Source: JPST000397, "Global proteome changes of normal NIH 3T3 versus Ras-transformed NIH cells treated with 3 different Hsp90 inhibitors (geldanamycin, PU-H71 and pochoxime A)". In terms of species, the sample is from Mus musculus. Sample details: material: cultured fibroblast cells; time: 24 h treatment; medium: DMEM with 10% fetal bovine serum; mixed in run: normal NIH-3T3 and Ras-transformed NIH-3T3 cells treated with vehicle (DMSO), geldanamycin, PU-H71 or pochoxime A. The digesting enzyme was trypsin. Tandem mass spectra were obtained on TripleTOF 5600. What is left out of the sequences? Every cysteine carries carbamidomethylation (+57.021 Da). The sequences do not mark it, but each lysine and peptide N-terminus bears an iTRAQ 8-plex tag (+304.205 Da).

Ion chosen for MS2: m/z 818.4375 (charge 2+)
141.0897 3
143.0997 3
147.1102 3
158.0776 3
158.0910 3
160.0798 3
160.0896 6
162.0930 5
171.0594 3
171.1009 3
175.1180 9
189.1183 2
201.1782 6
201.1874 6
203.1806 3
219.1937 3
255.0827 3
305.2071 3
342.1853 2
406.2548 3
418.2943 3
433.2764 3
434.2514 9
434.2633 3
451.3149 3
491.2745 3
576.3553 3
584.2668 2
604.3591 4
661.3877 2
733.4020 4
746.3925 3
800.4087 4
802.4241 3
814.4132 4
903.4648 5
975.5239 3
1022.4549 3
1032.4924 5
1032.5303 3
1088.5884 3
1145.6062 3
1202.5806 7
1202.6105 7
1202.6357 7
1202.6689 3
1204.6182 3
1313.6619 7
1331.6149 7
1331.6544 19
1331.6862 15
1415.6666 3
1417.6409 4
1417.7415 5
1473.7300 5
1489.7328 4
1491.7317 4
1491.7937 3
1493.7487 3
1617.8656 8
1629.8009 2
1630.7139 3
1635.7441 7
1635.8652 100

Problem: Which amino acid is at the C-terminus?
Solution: Arginine, symbol R.

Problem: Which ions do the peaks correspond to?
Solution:
ion	m/z
y1 +R	175.1180
y7	903.4648
y8 +E	1032.5303
y9 +I	1145.6062
y10 +G	1202.6105
b1 +E	434.2514
b2 +G	491.2745
b3 +I	604.3591
b4 +E	733.4020
y1-NH3	158.0910
b9-NH3	1331.6544
a1	406.2548
a3	576.3553
p	1635.8652

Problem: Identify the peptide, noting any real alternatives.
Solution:
- EGIECEVINLR (confidence 99%)

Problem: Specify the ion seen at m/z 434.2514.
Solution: The annotation at m/z 434.2514 is b1, which stands for the first residue (E), charge 1+.

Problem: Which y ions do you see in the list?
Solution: y1, y7, y8, y9 and y10.

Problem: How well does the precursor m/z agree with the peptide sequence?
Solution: The calculated value is m/z 818.4375, and the resulting error is 0.0 ppm.